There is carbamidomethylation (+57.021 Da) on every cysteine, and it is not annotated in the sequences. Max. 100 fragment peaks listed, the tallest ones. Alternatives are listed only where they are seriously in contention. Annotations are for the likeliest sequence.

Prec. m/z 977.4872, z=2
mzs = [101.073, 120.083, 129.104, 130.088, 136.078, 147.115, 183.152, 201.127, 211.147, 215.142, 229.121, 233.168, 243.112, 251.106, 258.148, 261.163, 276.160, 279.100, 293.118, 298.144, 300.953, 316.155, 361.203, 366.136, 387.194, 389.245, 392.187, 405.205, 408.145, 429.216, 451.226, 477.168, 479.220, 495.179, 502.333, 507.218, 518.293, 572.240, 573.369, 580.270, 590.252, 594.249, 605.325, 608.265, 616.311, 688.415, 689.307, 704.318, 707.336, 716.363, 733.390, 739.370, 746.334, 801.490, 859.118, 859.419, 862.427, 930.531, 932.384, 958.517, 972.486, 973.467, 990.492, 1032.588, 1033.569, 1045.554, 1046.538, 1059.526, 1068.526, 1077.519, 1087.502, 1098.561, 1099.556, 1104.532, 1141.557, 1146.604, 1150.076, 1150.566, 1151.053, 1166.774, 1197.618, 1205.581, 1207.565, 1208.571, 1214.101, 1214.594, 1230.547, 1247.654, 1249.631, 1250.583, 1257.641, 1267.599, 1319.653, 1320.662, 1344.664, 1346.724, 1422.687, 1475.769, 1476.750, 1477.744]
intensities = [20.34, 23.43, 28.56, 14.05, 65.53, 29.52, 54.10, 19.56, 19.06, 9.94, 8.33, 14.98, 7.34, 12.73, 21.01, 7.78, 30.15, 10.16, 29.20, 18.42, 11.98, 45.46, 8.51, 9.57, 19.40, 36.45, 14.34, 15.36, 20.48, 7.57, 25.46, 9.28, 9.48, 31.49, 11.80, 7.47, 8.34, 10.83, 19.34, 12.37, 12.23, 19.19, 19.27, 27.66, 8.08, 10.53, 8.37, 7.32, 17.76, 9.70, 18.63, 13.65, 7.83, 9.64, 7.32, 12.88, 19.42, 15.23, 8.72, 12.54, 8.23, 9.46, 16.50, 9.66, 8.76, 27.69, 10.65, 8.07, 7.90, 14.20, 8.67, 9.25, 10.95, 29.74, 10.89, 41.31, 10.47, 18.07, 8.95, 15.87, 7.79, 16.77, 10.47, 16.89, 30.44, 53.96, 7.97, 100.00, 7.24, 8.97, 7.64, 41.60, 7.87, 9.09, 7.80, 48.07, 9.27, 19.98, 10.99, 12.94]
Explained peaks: 147.115 = y1 +K, 276.160 = y2 +E, 389.245 = y3 +I, 502.333 = y4 +I, 573.369 = y5 +A, 801.490 = y7 +LD, 930.531 = y8 +E, 1045.554 = y9 +D, 1146.604 = y10 +T, 1247.654 = y11 +T, 1346.724 = y12 +V, 1475.769 = y13 +E, 201.127 = b2 +LS, 316.155 = b3 +D, 479.220 = b4 +Y, 608.265 = b5 +E, 707.336 = b6 +V, 129.104 = y1-18, 130.088 = y1-17, 258.148 = y2-18, 298.144 = b3-18, 590.252 = b5-18, 451.226 = a4, 580.270 = a5, 366.136 = int(SDY), 392.187 = int(YEV), 408.145 = int(DYE), 495.179 = int(SDYE), 507.218 = int(DYEV), 136.078 = immonium Y
Proposed sequence: LSDYEVTTDELDAIIEK
Chance of being right: 90%
Modified residues: none
Chemical formula: C85H136N18O34
Backbone bonds with an ion: 14 of 16
Protein: ABC transporter ATP-binding protein (yhcH, A0A1D2JW17)
Residues: 106-122
Measured neutral mass: 1952.960 Da
Stretches of unproven order: L1-S2, L11-D12

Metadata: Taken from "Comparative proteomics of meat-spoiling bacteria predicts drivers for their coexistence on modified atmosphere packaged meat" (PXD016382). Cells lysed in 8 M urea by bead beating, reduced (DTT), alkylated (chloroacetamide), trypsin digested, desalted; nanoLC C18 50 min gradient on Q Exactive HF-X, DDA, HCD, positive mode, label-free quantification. Conditions of this sample: material: bacterial cells; medium: meat simulation medium; time: exponential growth phase. Digestion of the proteins employed trypsin. MS/MS on Q Exactive HF-X, fragmentation by HCD.